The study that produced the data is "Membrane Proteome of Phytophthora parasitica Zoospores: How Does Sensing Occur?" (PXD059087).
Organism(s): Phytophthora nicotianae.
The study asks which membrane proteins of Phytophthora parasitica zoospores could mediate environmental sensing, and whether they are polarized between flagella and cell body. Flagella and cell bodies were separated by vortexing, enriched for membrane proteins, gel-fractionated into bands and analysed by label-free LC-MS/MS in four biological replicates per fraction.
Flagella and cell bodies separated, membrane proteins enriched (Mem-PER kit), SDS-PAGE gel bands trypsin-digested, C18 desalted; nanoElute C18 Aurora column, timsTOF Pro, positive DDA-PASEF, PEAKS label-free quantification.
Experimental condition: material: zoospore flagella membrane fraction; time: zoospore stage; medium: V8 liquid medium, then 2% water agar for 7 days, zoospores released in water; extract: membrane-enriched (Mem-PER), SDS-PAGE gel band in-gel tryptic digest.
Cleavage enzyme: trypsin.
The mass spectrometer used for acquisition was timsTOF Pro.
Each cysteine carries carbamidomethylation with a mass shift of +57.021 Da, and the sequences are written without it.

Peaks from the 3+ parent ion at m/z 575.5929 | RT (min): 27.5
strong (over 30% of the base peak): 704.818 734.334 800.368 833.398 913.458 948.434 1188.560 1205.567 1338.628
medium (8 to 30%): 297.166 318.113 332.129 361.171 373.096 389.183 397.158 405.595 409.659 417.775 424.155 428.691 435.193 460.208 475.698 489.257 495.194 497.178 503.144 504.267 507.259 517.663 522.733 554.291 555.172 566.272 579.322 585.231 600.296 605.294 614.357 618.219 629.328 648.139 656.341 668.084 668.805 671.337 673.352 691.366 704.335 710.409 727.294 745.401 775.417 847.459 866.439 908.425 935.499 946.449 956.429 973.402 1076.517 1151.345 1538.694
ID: ADMAMEYLEAGHAMGK
Conf.: very high, 99%
PTMs: none
Formula: C72H113N19O24S3
Mass error: +11.6 ppm
Explained intensity: 31%
Bond coverage: 9 of 15
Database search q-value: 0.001
Residues the ladder does not order: A1-D2, G11-K16
Annotation: 600.30 = y6; 671.34 = y7; 800.37 = y8; 913.46 = y9; 1076.52 = y10; 1205.57 = y11; 668.81 = y12++; 704.34 = y13++; 1538.69 = y14; 318.11 = b3; 389.18 = y4-NH3; 332.13 = int AME; 424.16 = int MEY; 495.19 = int AMEY